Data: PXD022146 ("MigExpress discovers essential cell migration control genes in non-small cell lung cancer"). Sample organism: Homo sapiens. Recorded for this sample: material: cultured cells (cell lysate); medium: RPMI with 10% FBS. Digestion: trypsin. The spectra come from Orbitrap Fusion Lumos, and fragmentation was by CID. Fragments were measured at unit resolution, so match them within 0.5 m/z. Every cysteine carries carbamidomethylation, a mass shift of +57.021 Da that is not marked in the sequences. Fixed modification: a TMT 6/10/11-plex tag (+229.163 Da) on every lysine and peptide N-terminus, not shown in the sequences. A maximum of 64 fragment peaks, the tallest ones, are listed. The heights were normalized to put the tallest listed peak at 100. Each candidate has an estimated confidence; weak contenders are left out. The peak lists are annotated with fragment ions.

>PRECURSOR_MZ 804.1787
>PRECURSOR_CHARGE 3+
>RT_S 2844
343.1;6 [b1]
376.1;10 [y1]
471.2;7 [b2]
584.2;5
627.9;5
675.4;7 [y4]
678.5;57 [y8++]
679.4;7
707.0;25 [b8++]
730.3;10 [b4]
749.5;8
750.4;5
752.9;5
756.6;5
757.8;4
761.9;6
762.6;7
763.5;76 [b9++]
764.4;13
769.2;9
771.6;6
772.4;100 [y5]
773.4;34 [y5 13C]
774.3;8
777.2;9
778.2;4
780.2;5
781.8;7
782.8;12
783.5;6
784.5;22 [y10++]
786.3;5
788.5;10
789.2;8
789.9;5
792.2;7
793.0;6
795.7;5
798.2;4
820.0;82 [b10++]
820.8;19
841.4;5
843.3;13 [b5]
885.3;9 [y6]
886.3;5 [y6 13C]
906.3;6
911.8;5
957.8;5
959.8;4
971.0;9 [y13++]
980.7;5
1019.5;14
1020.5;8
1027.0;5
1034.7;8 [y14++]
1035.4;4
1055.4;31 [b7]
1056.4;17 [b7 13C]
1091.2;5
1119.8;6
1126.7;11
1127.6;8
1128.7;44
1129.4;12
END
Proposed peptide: IQQMLPDKLIPSLVK (99%)
Elemental formula: C103[13C]12H199N22[15N]3O27S
Mass error: +5.8 ppm
Share of listed intensity explained: 60%
Taxon: Homo sapiens
Precursor neutral mass: 2409.514 Da
Order not fixed by the main ion series: Q3-M4, P6-D7, S12-V14